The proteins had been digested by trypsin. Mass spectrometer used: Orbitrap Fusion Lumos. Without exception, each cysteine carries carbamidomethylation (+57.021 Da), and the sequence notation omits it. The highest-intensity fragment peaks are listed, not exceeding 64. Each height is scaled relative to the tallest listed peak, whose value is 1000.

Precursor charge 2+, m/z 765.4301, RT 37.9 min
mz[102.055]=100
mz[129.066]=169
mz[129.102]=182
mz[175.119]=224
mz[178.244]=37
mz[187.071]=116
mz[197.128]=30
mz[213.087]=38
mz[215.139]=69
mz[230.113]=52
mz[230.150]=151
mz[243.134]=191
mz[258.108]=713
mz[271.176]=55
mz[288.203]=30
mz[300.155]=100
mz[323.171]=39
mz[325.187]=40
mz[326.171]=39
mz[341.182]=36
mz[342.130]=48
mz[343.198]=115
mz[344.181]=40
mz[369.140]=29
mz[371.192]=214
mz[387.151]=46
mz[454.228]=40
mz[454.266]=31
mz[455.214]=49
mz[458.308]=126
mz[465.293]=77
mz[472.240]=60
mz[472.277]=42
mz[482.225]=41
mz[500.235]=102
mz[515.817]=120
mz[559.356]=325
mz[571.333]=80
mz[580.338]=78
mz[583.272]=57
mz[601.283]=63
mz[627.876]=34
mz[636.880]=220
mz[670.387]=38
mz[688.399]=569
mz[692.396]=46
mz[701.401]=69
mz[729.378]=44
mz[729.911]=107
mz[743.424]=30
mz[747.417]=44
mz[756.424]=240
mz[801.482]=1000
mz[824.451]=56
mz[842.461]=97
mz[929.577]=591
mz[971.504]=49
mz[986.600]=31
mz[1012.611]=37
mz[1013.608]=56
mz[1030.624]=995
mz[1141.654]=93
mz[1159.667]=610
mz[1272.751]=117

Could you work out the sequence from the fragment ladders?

Precursor (2+) at m/z 765.4301: neutral mass 1528.846 Da.

Stepping through the y ions from the C-terminus, beginning from water plus a proton (19.018):
y1 175.119: +156.101 = R
y2 288.203: +113.084 = L/I
y4 458.308: +170.105 = a gap (could be A + V, or G + L/I, in either order)
y5 559.356: +101.048 = T
y6 688.399: +129.043 = E
y7 801.482: +113.083 = L/I
y8 929.577: +128.095 = K
y9 1030.624: +101.047 = T
y10 1159.667: +129.043 = E
y11 1272.751: +113.084 = L/I
Delta (MH+ - last y): 257.10 = a gap (could be A + W, or C(+57.02) + P, or E + Q, in either order)

Start at 1.007 (a proton) and follow the b series from the N-terminus:
b? 129.066: +128.059 = a gap (could be Q, or A + G, in either order)
b? 258.108: +129.042 = E
b? 371.192: +113.084 = L/I
b? 500.235: +129.043 = E
b? 601.283: +101.048 = T
b? 729.378: +128.095 = K
b? 842.461: +113.083 = L/I
b? 971.504: +129.043 = E

So far the sequence reads (128.059 Da)ELETKLET(170.105 Da)LR, with masses in place of the unread parts. L stands for leucine or isoleucine, which have the same mass.

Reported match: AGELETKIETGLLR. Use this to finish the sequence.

AG accounts for the 128.059 gap (calc. 128.059).
GL accounts for the 170.105 gap (calc. 170.106).
Calculated mass 1528.846 Da; observed 1528.846 Da.

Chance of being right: 0.99
Peaks accounted for: 102.055 E immonium | 129.066 b2 | 175.119 y1 | 187.071 int(GE) | 215.139 int(EL-CO) | 230.113 a3 | 230.150 int(TK) | 243.134 int(EL) | 258.108 b3 | 271.176 y2-NH3 | 288.203 y2 | 300.155 int(GEL) | 326.171 int(LET-H2O) | 343.198 a4 | 344.181 int(LET) | 371.192 b4 | 458.308 y4 | 465.293 y8++ | 472.240 a5 | 472.277 int(LETK) | 482.225 b5-H2O | 500.235 b5 | 515.817 y9++ | 559.356 y5 | 571.333 y10-H2O++ | 580.338 y10++ | 583.272 b6-H2O | 601.283 b6 | 627.876 y11-H2O++ | 636.880 y11++ | 670.387 y6-H2O | 688.399 y6 | 692.396 y12-H2O++ | 701.401 y12++ | 729.378 b7 | 729.911 y13++ | 756.424 precursor-H2O++ | 801.482 y7 | 824.451 b8-H2O | 842.461 b8 | 929.577 y8 | 971.504 b9 | 1012.611 y9-H2O | 1013.608 y9-NH3 | 1030.624 y9 | 1141.654 y10-H2O | 1159.667 y10 | 1272.751 y11